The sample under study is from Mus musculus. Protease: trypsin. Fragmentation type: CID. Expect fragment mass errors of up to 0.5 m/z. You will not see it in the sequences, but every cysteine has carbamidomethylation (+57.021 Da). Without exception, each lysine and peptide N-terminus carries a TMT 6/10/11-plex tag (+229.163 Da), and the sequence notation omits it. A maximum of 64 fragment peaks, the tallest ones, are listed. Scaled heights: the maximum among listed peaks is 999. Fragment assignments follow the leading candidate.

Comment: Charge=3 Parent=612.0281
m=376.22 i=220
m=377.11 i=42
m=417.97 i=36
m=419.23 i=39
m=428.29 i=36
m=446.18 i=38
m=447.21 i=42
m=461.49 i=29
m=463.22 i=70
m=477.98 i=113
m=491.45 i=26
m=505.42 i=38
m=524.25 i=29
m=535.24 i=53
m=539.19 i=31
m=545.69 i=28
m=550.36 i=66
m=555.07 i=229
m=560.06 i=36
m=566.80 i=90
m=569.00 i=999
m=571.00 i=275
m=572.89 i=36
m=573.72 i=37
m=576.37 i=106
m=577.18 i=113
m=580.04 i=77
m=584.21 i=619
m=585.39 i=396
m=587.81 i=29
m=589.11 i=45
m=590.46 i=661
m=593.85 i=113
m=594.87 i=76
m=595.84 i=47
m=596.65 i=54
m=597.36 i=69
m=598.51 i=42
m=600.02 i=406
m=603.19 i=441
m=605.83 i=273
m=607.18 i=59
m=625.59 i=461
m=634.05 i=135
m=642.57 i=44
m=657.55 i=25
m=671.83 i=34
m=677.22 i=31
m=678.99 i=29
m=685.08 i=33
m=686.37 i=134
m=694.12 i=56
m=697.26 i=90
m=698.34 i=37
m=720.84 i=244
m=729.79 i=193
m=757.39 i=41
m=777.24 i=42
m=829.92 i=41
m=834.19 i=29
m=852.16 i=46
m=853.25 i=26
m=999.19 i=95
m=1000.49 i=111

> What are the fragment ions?
376.22: y1+
377.11: y1+ 13C
463.22: y2+
477.98: b7++
550.36: y3+
571.00: b9++
576.37: y10++
584.21: b3+
625.59: y11++
634.05: b11-H2O++
686.37: b12++
720.84: b13-H2O++
729.79: b13++

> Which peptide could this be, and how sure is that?
IQIVTAVDASGSSK
Match probability: 99%

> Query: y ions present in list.
y1, y2, y3, y10 and y11.

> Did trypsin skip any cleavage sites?
It has none.

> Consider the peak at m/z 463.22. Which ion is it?
The signal at m/z 463.22 corresponds to y2+, namely the last 2 residues (SK), charge 1+.

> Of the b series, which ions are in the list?
b3, b7, b9, b12 and b13.